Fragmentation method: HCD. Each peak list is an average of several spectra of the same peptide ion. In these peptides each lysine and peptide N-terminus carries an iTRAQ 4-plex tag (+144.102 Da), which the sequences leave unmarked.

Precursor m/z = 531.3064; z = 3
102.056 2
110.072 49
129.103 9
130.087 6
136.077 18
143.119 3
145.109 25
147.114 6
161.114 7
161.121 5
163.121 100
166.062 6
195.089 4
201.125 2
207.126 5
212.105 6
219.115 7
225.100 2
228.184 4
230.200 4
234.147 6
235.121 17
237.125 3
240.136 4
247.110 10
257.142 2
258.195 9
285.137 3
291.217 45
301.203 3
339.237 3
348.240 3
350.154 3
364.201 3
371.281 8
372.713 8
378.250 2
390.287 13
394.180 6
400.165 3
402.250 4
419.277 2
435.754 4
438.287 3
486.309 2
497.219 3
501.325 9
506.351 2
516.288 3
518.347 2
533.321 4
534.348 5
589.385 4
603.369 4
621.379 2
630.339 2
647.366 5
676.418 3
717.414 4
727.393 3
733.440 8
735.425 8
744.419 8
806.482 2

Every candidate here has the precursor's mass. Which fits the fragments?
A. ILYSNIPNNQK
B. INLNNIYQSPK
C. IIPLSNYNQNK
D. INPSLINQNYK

A
Series b and y, matched ions: 11 for A, 3 for B, 5 for C and 2 for D.

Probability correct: 99%
Fragment annotation: y1 = 291.217, y2 = 419.277, y3 = 533.321, y4 = 647.366, y5 = 744.419, y5++ = 372.713, b1 = 258.195, b2 = 371.281, b3 = 534.348, b4 = 621.379, b5 = 735.425, y2-NH3 = 402.250, y4-NH3 = 630.339, y5-NH3 = 727.393, y5-NH3++ = 364.201, b4-H2O = 603.369, b5-H2O = 717.414, a1 = 230.200, a3 = 506.351, Y immonium = 136.077, cleaved tag = 145.109